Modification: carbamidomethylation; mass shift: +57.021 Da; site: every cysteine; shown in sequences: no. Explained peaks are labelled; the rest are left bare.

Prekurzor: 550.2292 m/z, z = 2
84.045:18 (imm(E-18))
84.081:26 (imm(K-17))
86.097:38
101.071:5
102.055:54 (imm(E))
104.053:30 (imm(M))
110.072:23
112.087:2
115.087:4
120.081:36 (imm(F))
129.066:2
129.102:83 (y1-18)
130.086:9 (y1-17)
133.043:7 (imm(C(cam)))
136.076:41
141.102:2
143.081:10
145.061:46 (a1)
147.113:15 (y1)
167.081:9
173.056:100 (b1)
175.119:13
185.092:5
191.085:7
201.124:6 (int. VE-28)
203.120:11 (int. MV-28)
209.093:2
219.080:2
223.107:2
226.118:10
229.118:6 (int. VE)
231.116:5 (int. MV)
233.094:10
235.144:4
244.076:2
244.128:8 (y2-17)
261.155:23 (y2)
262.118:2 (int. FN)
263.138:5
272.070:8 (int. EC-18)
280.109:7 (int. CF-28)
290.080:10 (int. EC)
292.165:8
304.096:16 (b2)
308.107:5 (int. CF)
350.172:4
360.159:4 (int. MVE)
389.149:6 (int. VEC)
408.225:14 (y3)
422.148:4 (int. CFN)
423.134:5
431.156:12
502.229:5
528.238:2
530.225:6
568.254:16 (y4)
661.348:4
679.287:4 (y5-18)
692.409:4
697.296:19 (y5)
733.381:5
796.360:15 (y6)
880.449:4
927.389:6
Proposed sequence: (+43.01)-EMVECFNK
Probability: 99%
Could also be: none
Mods: carbamylation on the N-terminus | Molecular formula: C45H70N12O16S2 | Explained intensity: 70% | Backbone bonds with an ion: 7 of 7 | Taxon: Homo sapiens | Observed mass: 1098.444 Da

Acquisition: Taxonomy: Homo sapiens. Recorded for this sample: material: lung tissue; clinical group: lung squamous cell carcinoma tumor; method: label-free LC-MS/MS, Q Exactive, basic reversed-phase fractionation; fraction: bRPLC fraction 02. Enzyme: trypsin. Peptides were fragmented with HCD.